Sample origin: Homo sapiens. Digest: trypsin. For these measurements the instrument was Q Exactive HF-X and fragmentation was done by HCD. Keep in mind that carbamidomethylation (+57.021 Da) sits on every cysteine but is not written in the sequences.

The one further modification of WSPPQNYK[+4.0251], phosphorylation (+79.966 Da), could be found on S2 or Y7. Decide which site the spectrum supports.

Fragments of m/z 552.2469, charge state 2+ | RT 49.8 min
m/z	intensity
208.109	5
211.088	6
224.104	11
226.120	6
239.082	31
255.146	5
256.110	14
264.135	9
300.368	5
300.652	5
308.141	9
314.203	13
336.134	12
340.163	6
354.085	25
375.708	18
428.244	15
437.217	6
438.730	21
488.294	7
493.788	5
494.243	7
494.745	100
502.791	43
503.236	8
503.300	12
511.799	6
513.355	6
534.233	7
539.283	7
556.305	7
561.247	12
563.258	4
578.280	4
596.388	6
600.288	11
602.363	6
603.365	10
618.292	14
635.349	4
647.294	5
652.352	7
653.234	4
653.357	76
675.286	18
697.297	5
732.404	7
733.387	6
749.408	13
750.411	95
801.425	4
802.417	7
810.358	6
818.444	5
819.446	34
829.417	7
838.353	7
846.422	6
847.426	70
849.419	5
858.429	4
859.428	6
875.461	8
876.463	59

The answer is S2, corresponding to WS[+79.9663]PPQNYK[+4.0251]. The ion evidence from b2 at 354.085, y5 at 653.357 and y6 at 750.411 matches a modified S2 and not a modification on Y7.

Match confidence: 0.99
Ions assigned: 256.110 b2-H3PO4, 314.203 y2, 340.163 internal-PQN, 354.085 b2, 375.708 y6++, 428.244 y3, 437.217 internal-PPQN, 539.283 y4-NH3, 556.305 y4, 578.280 b5-H3PO4, 653.357 y5, 733.387 y6-NH3, 750.411 y6